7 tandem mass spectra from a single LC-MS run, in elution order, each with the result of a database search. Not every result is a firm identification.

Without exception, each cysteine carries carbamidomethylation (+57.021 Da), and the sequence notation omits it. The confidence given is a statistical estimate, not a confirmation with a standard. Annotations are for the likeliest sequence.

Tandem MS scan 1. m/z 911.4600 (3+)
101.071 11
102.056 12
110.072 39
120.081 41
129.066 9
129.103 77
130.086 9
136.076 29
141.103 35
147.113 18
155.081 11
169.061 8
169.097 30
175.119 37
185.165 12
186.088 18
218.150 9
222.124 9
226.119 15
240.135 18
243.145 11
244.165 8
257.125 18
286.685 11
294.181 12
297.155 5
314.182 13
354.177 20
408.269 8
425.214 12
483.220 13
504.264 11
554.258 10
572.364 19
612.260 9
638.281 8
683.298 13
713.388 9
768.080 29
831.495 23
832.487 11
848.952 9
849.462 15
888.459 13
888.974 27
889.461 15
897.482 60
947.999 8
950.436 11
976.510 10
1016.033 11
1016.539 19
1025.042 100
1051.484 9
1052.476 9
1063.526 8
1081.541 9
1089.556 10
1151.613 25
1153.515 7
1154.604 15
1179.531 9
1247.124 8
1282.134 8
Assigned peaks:
101.071,Q immonium
102.056,E immonium
129.066,int. AG
141.103,a2
155.081,int. PG
169.097,b2
175.119,y1
186.088,int. GQ
222.124,b3-18
226.119,int. PAG
240.135,b3
257.125,int. AGQ
286.685,y4^2
297.155,b4
354.177,int. PAGQ
425.214,b5
483.220,int. PAGQE
554.258,b6
572.364,y4
612.260,int. PAGQEE
683.298,b7
713.388,y12^2
848.952,y15^2
888.459,y16-18^2
888.974,y16-17^2
897.482,y16^2
947.999,y17^2
976.510,y18^2
1016.033,y19-18^2
1016.539,y19-17^2
1025.042,y19^2
1089.556,y20^2
1282.134,y24^2
Hits: {"APAGQEEPGTPPSSPLSAEQLDRIQR as its M+1 isotope": "90%"}
Order not fixed by the main ion series: A1-P2, P12-S14, P15-D22, R23-Q25

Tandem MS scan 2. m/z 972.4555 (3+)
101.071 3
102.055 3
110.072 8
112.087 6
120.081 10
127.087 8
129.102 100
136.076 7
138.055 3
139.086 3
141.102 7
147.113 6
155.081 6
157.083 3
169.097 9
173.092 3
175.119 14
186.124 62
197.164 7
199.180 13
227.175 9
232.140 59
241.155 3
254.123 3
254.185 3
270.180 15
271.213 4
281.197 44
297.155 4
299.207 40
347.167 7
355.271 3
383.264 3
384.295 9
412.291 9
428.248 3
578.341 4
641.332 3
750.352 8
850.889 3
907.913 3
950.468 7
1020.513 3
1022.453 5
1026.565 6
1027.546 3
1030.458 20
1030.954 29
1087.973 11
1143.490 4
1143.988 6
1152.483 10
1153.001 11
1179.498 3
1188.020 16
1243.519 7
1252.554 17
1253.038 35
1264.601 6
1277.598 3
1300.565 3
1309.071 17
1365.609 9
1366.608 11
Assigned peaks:
101.071,Q immonium
102.055,E immonium
112.087,R-17 immonium
136.076,Y immonium
141.102,b3-18^2
169.097,b2-17
175.119,y1
186.124,b2
199.180,int. LI-28
227.175,int. LI
232.140,y2
271.213,a3
281.197,b3-18
299.207,b3
347.167,y3
355.271,int. KLI
384.295,a4
412.291,b4
428.248,int. NITV
641.332,y11^2
750.352,y6-17
850.889,y14^2
907.913,y15^2
950.468,y8-17
1030.458,y17^2
1030.954,y17^2 13C
1087.973,y18^2
1143.490,y19-18^2
1143.988,y19-17^2
1152.483,y19^2
1179.498,y20-17^2
1188.020,y20^2
1243.519,y21-18^2
1300.565,y22-17^2
1309.071,y22^2
1365.609,y23^2
Hits: {"GKLIEAEDNMNCQMSNITVTYRDGR": "99%"}
Precursor error: +2.6 ppm
Order not fixed by the main ion series: G1-K2, N9-M10, C12-M14, S15-R22

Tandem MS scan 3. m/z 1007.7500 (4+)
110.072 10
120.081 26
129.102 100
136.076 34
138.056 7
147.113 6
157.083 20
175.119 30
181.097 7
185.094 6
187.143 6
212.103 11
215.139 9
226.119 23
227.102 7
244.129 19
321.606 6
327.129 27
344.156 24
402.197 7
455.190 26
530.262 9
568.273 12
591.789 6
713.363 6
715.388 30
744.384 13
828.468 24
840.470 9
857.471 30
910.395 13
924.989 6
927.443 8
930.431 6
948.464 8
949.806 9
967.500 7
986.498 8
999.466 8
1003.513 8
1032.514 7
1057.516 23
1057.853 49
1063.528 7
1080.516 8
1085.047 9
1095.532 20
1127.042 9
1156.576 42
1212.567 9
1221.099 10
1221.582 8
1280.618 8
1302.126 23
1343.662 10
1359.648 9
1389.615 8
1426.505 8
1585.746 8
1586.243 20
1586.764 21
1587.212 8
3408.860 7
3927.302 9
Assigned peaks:
110.072,H immonium
136.076,Y immonium
175.119,y1
402.197,b4
530.262,b5
568.273,y14^3
713.363,b13^2
715.388,y6
744.384,b7
828.468,y7
857.471,b8
1057.853,y26^3
1095.532,y27^3
1156.576,y19^2
1302.126,y21^2
1343.662,y11
1586.243,y26^2
Hits: {"ASDKQTLLPN(+0.98)DQLYQPLKDREDDQYSHLQGNQLR": "45%", "ASDKQTLLPNDQ(+0.98)LYQPLKDREDDQYSHLQGNQLR": "30%", "ASDKQTLLPNDQLYQ(+0.98)PLKDREDDQYSHLQGNQLR": "5%", "other": "20%"}
Too few site-determining ions to place the modification firmly.

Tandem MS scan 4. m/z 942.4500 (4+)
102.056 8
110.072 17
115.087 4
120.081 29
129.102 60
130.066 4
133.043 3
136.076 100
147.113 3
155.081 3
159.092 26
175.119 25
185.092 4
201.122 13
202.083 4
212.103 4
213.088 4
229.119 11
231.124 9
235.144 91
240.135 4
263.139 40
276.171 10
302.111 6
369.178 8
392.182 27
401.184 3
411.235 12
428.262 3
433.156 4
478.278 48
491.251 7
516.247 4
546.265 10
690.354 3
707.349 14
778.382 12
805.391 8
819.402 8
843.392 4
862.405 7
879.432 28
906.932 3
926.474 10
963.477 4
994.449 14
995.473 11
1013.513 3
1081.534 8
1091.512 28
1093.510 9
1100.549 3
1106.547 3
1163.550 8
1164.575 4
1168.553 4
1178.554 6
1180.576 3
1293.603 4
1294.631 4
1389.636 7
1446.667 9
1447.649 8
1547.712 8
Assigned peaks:
102.056,E immonium
110.072,H immonium
120.081,F immonium
136.076,Y immonium
155.081,int. GP
159.092,W immonium
175.119,y1
185.092,int. SP
201.122,int. VE-28
202.083,int. SN
212.103,int. PN
213.088,int. PD
229.119,int. VE
231.124,y4-17^2
235.144,a2
263.139,b2
276.171,int. FK
302.111,int. DW
392.182,b3
401.184,int. DWV
433.156,int. MDW
478.278,y4
491.251,b4
546.265,y10^2
707.349,y6
778.382,y7
862.405,y8-17
879.432,y8
906.932,y17^2
963.477,y18^2
994.449,y9
1081.534,b9
1091.512,y10
1163.550,y21^2
1168.553,y31^3
1178.554,y11
1180.576,b20-17^2
1293.603,y23^2
1294.631,b22^2
1389.636,y13
1446.667,y14
1547.712,y15
Hits: {"YVEVFKSNNVEMDWVLKHTGPNSPDTANDGFVR as its M+1 isotope": "65%", "YVEVFKSN(+0.98)NVEMDWVLKHTGPNSPDTANDGFVR": "15%", "YVEVFKSNN(+0.98)VEMDWVLKHTGPNSPDTANDGFVR": "10%"}

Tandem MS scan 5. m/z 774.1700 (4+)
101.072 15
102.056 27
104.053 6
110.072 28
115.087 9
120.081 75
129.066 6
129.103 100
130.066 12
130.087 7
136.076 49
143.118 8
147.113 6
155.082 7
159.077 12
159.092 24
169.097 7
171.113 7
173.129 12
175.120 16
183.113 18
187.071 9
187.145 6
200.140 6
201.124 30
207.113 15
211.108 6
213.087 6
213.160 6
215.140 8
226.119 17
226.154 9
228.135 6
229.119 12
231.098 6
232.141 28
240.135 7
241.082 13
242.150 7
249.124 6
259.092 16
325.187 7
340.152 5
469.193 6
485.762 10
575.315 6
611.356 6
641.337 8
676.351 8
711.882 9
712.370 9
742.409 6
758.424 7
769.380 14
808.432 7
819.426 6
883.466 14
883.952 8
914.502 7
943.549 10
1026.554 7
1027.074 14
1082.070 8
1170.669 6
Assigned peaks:
101.072,Q immonium
102.056,a1
110.072,H immonium
120.081,F immonium
175.120,y1
201.124,a2
211.108,b2-18
229.119,b2
325.187,int. PQV
340.152,b3-18
469.193,b4-18
611.356,y5
758.424,y6
943.549,y8
1026.554,y18^2
1082.070,y19-17^2
1170.669,y10
Hits: {"EVEEISLLQPQVEESVLNLGKFHSIVR as its M+1 isotope": "80%", "EVEEISLLQ(+0.98)PQVEESVLNLGKFHSIVR": "10%", "other": "10%"}
The extra dalton could be deamidation or an isotope peak.

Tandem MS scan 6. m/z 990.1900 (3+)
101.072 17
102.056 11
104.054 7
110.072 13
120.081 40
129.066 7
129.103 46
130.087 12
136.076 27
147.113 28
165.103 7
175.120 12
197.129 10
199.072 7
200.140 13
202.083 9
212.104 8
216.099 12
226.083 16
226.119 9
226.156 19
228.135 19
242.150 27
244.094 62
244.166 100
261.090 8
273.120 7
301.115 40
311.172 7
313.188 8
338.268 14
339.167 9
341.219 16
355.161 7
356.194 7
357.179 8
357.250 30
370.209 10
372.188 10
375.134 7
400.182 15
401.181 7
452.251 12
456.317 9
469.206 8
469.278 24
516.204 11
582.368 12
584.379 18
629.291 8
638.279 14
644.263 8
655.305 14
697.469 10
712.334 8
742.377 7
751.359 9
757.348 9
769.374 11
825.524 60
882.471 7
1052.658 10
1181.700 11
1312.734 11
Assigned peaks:
101.072,Q immonium
102.056,E immonium
104.054,M immonium
129.066,int. GA
129.103,y1-18
130.087,y1-17
147.113,y1
200.140,int. NI-28
202.083,int. SN
216.099,a2
226.083,b2-18
226.156,y2-18
228.135,int. NI
242.150,int. QL
244.094,b2
244.166,y2
261.090,int. ME
273.120,a3
301.115,b3
313.188,int. AIQ
341.219,int. IQV
356.194,int. NIGA
357.179,int. DQL
357.250,y3
370.209,int. GAIQ
372.188,a4
375.134,int. MEN
400.182,b4
456.317,y4
469.206,b5-18
584.379,y5
655.305,b7-18
697.469,y6
769.374,b8-17
825.524,y8
882.471,b9-17
1052.658,y10
1181.700,y11
1312.734,y12
Hits: {"NEGVSSVLLGASNADQLMENIGAIQVLPK as its M+1 isotope": "90%"}
Order not fixed by the main ion series: N1-E2, S5-L17, N20-I21, G22-A23

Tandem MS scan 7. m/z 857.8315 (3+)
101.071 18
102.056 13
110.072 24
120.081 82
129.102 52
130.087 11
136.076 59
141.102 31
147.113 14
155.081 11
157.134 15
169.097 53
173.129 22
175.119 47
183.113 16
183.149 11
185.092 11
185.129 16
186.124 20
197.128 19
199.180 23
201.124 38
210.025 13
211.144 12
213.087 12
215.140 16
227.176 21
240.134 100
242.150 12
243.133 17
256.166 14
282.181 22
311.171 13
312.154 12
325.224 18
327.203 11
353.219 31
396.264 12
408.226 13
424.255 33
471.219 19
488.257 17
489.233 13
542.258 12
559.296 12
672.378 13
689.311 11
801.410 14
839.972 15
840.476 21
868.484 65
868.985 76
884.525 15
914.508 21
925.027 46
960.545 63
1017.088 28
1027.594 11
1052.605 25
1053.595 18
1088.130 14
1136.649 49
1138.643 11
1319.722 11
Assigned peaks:
120.081,F immonium
173.129,a2
175.119,y1
183.113,b2-18
201.124,b2
240.134,int. PAA
242.150,int. ALG
256.166,int. AAL
282.181,b3-18
327.203,int. AALA
353.219,int. PAAL
424.255,int. PAALA
839.972,y17^2
840.476,y17^2 13C
868.484,y18^2
868.985,y18^2 13C
925.027,y19^2
960.545,y20^2
1017.088,y21^2
1052.605,y22^2
1088.130,y23^2
1136.649,y24^2
1319.722,y13-17
Hits: {"LSVPAALALGSAALGAAFATGLFLGRR": "90%"}
Precursor error: +1.2 ppm
Order not fixed by the main ion series: L1-S2, S11-R26

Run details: The origin of the sample is Homo sapiens. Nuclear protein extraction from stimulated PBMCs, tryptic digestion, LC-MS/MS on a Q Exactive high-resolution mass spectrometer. Experimental condition: material: peripheral blood mononuclear cells; treatment: inflammatory stimulation; extract: nuclear proteins; method: Q Exactive LC-MS/MS. Proteins were proteolysed with trypsin. Fragmentation = HCD.